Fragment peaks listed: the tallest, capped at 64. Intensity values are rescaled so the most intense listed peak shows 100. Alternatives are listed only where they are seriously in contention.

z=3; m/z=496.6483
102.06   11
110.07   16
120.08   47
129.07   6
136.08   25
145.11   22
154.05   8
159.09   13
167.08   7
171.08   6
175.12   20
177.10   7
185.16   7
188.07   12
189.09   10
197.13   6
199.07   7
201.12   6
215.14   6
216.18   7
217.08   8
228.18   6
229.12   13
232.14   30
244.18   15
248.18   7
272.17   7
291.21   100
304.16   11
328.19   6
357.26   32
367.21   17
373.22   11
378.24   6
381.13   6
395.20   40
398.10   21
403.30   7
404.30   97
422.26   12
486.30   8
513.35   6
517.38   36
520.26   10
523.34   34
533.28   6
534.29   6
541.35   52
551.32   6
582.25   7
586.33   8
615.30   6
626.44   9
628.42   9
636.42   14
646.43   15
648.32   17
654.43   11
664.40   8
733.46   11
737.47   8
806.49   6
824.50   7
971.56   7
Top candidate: [iTRAQ4plex]-VLPSITSEILK[iTRAQ4plex]
Chance of being right: 0.99
PTMs: an iTRAQ 4-plex tag on the N-terminus and an iTRAQ 4-plex tag on K11
Molecular formula: C63[13C]6H122N14[15N]2O19
Calculated monoisotopic mass: 1486.9214 Da
Precursor mass error: +1.1 ppm
Matched intensity: 55%
Source protein: Prohibitin (1700071K01Rik, Q3V2K0)
Position in protein: 118-128
Taxon: Mus musculus
Measured neutral mass: 1486.923 Da
Residues whose order the peaks leave open: P3-S4
Fragment matches:
102.06   11 = imm. E
110.07   16 = none
120.08   47 = none
129.07   6 = none
136.08   25 = none
145.11   22 = whole tag
154.05   8 = none
159.09   13 = none
167.08   7 = none
171.08   6 = internal TS-H2O
175.12   20 = none
177.10   7 = none
185.16   7 = none
188.07   12 = none
189.09   10 = internal TS
197.13   6 = internal IT-H2O
199.07   7 = internal SE-H2O
201.12   6 = internal SI
215.14   6 = internal IT
216.18   7 = a1
217.08   8 = internal SE
228.18   6 = none
229.12   13 = none
232.14   30 = none
244.18   15 = b1
248.18   7 = none
272.17   7 = none
291.21   100 = y1
304.16   11 = none
328.19   6 = none
357.26   32 = b2
367.21   17 = none
373.22   11 = none
378.24   6 = none
381.13   6 = none
395.20   40 = none
398.10   21 = none
403.30   7 = none
404.30   97 = y2
422.26   12 = none
486.30   8 = none
513.35   6 = a4
517.38   36 = y3
520.26   10 = none
523.34   34 = b4-H2O
533.28   6 = none
534.29   6 = none
541.35   52 = b4
551.32   6 = none
582.25   7 = none
586.33   8 = none
615.30   6 = none
626.44   9 = a5
628.42   9 = y4-H2O
636.42   14 = b5-H2O
646.43   15 = y4
648.32   17 = none
654.43   11 = b5
664.40   8 = none
733.46   11 = y5
737.47   8 = b6-H2O
806.49   6 = none
824.50   7 = b7-H2O
971.56   7 = b8

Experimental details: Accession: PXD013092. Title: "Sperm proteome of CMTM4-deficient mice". Sample organism: Mus musculus. Sample conditions: material: sperm; itraq mix: Cmtm4 knockout and wild type. Proteins were digested with trypsin. The instrument was Q Exactive.